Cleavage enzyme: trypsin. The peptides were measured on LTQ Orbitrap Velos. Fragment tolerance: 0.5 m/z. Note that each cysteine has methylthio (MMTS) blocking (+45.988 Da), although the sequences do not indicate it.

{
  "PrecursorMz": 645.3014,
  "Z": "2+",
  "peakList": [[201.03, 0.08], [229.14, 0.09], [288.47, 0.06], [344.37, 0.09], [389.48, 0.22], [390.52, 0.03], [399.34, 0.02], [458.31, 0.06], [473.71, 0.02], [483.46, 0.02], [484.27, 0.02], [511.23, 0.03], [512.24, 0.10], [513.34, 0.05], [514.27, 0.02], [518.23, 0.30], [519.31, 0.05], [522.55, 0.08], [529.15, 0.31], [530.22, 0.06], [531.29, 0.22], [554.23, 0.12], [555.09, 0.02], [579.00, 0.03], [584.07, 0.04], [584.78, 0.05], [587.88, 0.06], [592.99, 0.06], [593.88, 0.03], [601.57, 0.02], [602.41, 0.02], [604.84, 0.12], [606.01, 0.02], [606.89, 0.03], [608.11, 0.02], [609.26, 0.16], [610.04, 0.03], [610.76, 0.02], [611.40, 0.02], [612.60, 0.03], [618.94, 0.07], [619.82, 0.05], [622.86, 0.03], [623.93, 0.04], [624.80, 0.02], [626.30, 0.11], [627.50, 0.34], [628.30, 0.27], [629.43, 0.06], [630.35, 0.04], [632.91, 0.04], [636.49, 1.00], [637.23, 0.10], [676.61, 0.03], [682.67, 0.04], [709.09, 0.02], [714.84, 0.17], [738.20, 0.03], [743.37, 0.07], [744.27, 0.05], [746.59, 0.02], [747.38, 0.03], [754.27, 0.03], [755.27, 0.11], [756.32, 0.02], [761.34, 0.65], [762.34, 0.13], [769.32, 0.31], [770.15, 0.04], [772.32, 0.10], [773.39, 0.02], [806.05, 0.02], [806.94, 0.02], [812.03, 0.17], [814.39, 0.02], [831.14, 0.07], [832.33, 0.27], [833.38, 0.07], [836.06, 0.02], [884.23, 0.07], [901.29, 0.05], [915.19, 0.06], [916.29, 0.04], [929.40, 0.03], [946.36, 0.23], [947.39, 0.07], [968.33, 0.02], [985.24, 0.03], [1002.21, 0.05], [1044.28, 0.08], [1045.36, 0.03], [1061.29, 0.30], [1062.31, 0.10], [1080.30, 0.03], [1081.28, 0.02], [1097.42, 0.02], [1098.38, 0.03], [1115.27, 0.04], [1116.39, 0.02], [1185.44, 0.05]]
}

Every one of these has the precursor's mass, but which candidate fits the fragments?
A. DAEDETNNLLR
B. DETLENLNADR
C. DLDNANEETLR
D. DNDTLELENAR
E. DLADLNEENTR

Choice C (DLDNANEETLR).

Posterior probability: 0.99
Peaks accounted for: 518.23 -> y4, 761.34 -> y6, 832.33 -> y7, 946.36 -> y8, 1061.29 -> y9, 531.29 -> y9^2, 229.14 -> b2, 529.15 -> b5, 772.32 -> b7, 901.29 -> b8, 743.37 -> y6-H2O, 814.39 -> y7-H2O, 929.40 -> y8-NH3, 511.23 -> b5-H2O, 512.24 -> b5-NH3, 754.27 -> b7-H2O, 755.27 -> b7-NH3, 884.23 -> b8-NH3, 985.24 -> b9-NH3, 1097.42 -> b10-H2O, 1098.38 -> b10-NH3, 201.03 -> a2, 636.49 -> parent-H2O^2, 637.23 -> parent-NH3^2, 519.31 -> y4 isotope, 530.22 -> b5 isotope, 756.32 -> b7-NH3 isotope, 762.34 -> y6 isotope, 773.39 -> b7 isotope, 833.38 -> y7 isotope, 947.39 -> y8 isotope, 1062.31 -> y9 isotope